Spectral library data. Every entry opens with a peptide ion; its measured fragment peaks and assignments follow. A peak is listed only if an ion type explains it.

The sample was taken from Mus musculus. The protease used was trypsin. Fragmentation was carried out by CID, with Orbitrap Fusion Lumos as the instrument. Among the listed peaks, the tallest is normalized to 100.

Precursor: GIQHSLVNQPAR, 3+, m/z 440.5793
172.109 ... 13% (y3(2+)) | 175.120 ... 10% (y1) | 243.110 ... 8% (NQ internal)
293.160 ... 42% (y5(2+)) | 318.678 ... 13% (b6(2+)) | 342.694 ... 16% (y6(2+))
343.210 ... 100% (y3) | 359.208 ... 9% (b7-18(2+)) | 368.213 ... 30% (b7(2+))
416.721 ... 18% (b8-17(2+)) | 425.235 ... 26% (b8(2+)) | 433.747 ... 11% (y8-18(2+))
434.903 ... 68% (prec-17(3+)) | 471.270 ... 33% (y4) | 480.749 ... 11% (b9-17(2+))
489.264 ... 76% (b9(2+)) | 575.311 ... 24% (y10(2+)) | 585.313 ... 47% (y5)
636.347 ... 18% (b6) | 735.417 ... 36% (b7)
Confidence: near certain, 99%

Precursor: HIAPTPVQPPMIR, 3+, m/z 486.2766
288.204 ... 7% (y2) | 300.170 ... 12% (b6-18(2+)) | 307.180 ... 41% (y5(2+))
309.176 ... 14% (b6(2+)) | 325.189 ... 12% (PVQ internal) | 358.710 ... 60% (b7(2+))
371.209 ... 22% (y6(2+)) | 413.734 ... 21% (b8-18(2+)) | 422.739 ... 72% (b8(2+))
469.269 ... 8% (y8(2+)) | 471.268 ... 7% (b9(2+)) | 520.291 ... 25% (b5)
613.352 ... 100% (y5) | 716.412 ... 24% (b7) | 741.411 ... 30% (y6)
844.471 ... 21% (b8)
Confidence: near certain, 98%